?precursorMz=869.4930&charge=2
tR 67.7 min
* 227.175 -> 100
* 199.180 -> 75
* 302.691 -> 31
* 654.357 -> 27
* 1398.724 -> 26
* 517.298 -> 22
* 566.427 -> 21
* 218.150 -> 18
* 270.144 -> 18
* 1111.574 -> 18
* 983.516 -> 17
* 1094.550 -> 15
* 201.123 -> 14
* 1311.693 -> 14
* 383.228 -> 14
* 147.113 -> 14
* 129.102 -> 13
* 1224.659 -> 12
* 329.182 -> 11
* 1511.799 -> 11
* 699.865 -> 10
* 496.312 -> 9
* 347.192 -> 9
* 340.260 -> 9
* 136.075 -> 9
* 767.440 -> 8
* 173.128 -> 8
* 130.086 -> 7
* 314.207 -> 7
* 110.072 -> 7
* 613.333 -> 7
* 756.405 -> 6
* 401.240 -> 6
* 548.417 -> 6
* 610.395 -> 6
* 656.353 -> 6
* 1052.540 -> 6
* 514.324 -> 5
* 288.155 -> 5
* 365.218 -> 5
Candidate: ILISSLQDTLHGIEAK (very strong)
PTMs: none
Error: +2.4 ppm
Matched intensity: 82%
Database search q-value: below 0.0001
Stretches of unproven order: D8-T9, G12-I13
Peaks accounted for: 227.175 [b(2)], 199.180 [a(2)], 654.357 [y(6)], 1398.724 [y(13)], 517.298 [y(5)], 218.150 [y(2)], 270.144 [int ISS-H2O], 1111.574 [y(10)], 983.516 [y(9)], 1094.550 [y(10)-NH3], 201.123 [y(2)-NH3], 1311.693 [y(12)], 147.113 [y(1)], 129.102 [y(1)-H2O], 1224.659 [y(11)], 329.182 [y(3)-H2O], 1511.799 [y(14)], 699.865 [y(13)++], 496.312 [b(5)-H2O], 347.192 [y(3)], 340.260 [b(3)], 767.440 [y(7)], 130.086 [y(1)-NH3], 314.207 [int LIS], 110.072 [imm H], 756.405 [y(14)++], 401.240 [int LISS], 656.353 [y(12)++], 514.324 [b(5)], 288.155 [int ISS]

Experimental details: The sample was prepared from Drosophila melanogaster. The proteins had been digested by trypsin. Acquisition: HCD on Q Exactive.